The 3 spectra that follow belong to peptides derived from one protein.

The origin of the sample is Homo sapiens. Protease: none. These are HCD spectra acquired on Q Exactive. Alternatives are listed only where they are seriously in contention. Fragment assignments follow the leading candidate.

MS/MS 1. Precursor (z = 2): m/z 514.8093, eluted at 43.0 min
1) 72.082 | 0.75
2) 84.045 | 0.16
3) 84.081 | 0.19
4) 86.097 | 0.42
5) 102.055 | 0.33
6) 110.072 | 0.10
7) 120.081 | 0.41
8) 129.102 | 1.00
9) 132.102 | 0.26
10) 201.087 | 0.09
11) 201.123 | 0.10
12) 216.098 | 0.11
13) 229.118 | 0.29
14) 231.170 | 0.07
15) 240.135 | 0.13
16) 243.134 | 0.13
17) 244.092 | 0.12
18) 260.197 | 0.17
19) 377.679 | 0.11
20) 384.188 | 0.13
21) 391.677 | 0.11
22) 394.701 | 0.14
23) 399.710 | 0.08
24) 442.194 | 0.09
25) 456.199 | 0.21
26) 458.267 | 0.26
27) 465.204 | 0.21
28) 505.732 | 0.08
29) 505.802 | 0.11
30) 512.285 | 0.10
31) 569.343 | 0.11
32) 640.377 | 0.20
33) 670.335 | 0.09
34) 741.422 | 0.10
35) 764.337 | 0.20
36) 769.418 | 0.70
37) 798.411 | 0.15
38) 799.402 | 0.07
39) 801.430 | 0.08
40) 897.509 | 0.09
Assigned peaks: 72.082: imm(V) | 84.045: imm(E-H2O) | 84.081: imm(K-NH3) | 86.097: imm(L/I) | 102.055: imm(E) | 132.102: y1 | 201.087: b2 | 260.197: y2 | 505.802: prec-H2O^2+ | 569.343: b5 | 640.377: b6 | 741.422: a7 | 769.418: b7 | 897.509: b8
Best candidate: AERVLAEKL 0.99

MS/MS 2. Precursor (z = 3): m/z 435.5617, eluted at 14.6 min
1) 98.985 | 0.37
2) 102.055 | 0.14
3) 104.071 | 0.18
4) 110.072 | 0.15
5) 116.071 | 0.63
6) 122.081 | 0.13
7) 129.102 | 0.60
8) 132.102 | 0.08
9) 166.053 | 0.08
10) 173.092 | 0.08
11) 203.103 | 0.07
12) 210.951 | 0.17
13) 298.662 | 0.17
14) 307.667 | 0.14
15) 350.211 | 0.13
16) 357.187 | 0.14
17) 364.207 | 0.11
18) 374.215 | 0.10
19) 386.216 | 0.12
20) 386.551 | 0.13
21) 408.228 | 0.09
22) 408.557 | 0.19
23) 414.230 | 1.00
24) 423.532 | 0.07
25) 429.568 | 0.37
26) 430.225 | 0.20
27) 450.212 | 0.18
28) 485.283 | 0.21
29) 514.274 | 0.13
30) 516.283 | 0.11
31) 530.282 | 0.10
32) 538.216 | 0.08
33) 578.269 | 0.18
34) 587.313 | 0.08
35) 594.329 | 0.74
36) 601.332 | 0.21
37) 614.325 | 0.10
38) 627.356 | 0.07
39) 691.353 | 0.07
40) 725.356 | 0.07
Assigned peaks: 102.055: imm(E) | 166.053: y1 | 298.662: b5-H2O^2+ | 307.667: b5^2+ | 357.187: b3 | 364.207: b6^2+ | 386.216: y3-CH4SO | 414.230: prec-CH4SO^3+ | 450.212: y3 | 485.283: b4 | 514.274: y4-CH4SO | 578.269: y4 | 614.325: b5 | 627.356: y5-CH4SO | 691.353: y5
Best candidate: REAKELQQRM(ox) 0.99

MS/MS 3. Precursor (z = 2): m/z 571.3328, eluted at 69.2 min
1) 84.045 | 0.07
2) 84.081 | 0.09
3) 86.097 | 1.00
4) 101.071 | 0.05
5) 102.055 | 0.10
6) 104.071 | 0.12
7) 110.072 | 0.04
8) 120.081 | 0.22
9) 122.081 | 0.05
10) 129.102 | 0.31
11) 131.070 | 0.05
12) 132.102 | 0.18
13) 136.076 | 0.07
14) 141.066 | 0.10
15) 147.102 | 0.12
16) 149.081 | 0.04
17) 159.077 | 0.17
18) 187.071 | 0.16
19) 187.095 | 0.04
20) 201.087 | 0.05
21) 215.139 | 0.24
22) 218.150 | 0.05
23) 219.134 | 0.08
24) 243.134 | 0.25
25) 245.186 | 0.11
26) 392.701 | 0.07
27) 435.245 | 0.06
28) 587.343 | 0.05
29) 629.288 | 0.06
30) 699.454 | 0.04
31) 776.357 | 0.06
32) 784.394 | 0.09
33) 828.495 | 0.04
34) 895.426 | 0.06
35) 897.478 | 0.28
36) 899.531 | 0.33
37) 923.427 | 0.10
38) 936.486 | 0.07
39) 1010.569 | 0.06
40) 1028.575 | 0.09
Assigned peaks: 84.045: imm(E-H2O) | 86.097: imm(L/I) | 102.055: imm(E) | 132.102: y1 | 201.087: internal-EA | 215.139: a2 | 243.134: b2 | 245.186: y2 | 392.701: b7^2+ | 699.454: y6 | 784.394: b7 | 828.495: y7 | 897.478: b8 | 899.531: y8 | 1010.569: b9 | 1028.575: y9
Best candidate: IEAENRALIL 0.99

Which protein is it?
Plectin (PLEC, Q15149).